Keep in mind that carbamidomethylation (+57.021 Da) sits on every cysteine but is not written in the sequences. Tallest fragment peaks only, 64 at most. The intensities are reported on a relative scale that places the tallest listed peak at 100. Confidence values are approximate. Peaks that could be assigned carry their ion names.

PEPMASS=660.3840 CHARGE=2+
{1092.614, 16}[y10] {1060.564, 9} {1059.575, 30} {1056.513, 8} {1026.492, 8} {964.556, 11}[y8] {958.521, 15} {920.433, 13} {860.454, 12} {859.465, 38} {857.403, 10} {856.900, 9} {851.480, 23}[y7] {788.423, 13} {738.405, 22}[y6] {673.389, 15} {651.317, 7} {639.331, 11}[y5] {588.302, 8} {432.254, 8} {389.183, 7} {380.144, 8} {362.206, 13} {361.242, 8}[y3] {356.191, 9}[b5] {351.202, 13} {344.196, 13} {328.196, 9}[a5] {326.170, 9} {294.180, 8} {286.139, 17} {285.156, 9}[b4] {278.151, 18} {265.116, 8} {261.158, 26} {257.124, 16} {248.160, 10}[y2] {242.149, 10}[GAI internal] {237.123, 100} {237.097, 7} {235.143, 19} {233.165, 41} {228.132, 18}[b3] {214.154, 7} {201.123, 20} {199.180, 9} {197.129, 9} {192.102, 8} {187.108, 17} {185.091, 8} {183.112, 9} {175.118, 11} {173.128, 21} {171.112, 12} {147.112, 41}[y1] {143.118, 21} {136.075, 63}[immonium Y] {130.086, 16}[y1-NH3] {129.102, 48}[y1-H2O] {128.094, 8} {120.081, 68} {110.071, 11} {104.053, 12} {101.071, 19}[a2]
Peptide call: GAVGAILVYDITK
Confidence in the match: very high
Modified residues: none
Molecular formula: C61H102N14O18
Share of listed intensity explained: 31%
Order not fixed by the main ion series: G1-V3, Y9-D10
Looks chimeric with: FLTVADQLLSGR, 2+, precursor 660.37. Ions: y1 175.12, b2 261.16, b3 362.21, y4 432.25, y7 788.42, y8 859.47, y9 958.52, y10 1059.58

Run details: The digestion used trypsin. These are HCD spectra acquired on Q Exactive HF-X.